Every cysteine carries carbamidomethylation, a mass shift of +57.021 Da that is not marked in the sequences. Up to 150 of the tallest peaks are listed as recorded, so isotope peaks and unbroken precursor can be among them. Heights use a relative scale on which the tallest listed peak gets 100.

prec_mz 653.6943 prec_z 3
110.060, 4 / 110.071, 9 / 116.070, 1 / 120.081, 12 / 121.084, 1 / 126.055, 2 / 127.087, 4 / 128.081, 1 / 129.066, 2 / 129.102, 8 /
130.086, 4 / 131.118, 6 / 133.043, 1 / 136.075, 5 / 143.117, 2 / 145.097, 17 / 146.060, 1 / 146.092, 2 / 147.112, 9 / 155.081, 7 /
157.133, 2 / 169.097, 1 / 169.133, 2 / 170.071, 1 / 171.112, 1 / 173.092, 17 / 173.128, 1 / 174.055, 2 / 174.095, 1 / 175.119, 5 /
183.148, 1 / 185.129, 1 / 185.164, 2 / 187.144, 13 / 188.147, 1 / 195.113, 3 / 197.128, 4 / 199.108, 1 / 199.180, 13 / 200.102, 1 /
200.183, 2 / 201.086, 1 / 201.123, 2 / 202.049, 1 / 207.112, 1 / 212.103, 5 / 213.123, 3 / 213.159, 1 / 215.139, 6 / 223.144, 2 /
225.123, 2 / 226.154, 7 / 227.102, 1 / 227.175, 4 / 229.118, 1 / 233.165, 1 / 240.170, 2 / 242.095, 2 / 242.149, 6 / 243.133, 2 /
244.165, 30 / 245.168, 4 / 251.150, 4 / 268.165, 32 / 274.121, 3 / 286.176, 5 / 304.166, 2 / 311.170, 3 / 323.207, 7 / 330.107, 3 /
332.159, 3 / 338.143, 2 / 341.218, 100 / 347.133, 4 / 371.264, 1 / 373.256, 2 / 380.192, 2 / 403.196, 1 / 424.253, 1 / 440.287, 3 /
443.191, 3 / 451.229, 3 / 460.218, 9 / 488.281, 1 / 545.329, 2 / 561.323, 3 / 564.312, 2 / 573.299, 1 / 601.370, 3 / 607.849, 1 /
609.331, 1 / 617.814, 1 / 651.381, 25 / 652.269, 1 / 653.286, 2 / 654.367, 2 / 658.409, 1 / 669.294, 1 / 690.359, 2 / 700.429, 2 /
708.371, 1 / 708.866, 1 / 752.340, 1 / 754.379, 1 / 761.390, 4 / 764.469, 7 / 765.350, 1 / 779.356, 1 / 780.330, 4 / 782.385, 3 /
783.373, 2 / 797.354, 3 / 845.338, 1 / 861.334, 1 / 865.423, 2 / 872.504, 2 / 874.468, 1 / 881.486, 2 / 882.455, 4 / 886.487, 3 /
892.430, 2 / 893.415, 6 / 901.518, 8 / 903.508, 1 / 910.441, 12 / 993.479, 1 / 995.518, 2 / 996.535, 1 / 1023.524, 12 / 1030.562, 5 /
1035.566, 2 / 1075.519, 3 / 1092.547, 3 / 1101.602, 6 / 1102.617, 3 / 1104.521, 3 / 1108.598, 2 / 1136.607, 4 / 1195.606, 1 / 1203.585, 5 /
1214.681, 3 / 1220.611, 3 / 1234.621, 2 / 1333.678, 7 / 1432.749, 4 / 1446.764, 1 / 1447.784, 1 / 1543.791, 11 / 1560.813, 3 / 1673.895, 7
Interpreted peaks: 110.071: immonium H; 129.102: y1-H2O+; 130.086: y1-NH3+; 145.097: a2+; 147.112: y1+; 155.081: b2-H2O+; 157.133: internal LA-CO; 169.133: internal VP-CO; 171.112: y3++; 173.092: b2+; 174.095: b2+ isotope; 185.129: internal LA; 187.144: internal TL-CO; 188.147: internal TL-CO isotope; 195.113: internal PP; 197.128: internal VP; 199.180: internal LL-CO; 200.183: internal LL-CO isotope; 201.086: internal AE; 212.103: internal PN; 215.139: internal TL; 226.154: y2-H2O+; 227.175: internal LL; 242.149: internal LQ; 244.165: y2+; 245.168: y2+ isotope; 251.150: internal HL; 268.165: b3-H2O+; 286.176: b3+; 304.166: internal W(+31.99)L-CO; 311.170: internal PNV; 323.207: y3-H2O+; 332.159: internal W(+31.99)L; 338.143: internal AEH; 341.218: y3+; 347.133: internal QW(+31.99); 380.192: internal EHL; 403.196: internal W(+31.99)LA; 424.253: internal LPNV; 440.287: y4+; 451.229: internal LAEH; 460.218: internal LQW(+31.99); 573.299: internal LLQW(+31.99); 607.849: y11++; 651.381: y6+; 708.371: y12-NH3++; 708.866: y12-NH3++ isotope; 764.469: y7+; 901.518: y8+; 1030.562: y9+; 1101.602: y10+; 1195.606: b10+; 1214.681: y11+; 1432.749: y12+; 1543.791: y13-NH3+; 1560.813: y13+; 1673.895: y14+
Leading candidate: ATLLQW(+31.99)LAEHLPNVPPK (confidence 0.90)
Modified residues: dioxidation on W6
Formula: C91H143N23O25
Calculated mass: 1958.0625 Da
Intensity explained: 66%
Backbone bonds with an ion: 14 of 16
Residues the ladder does not order: A1-T2, P12-N13

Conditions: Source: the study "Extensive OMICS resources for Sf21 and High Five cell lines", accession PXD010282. Organisms in this study: Spodoptera frugiperda and Trichoplusia ni. Conditions of this sample: strain: Sf21; material: cells; extract: tryptic peptides, high pH reversed-phase prefractionated; method: MaxQuant Andromeda peak list, HCD FTMS. The proteins were cleaved with trypsin. Fragment m/z values are singly charged equivalents where a charge could be assigned, and as recorded otherwise.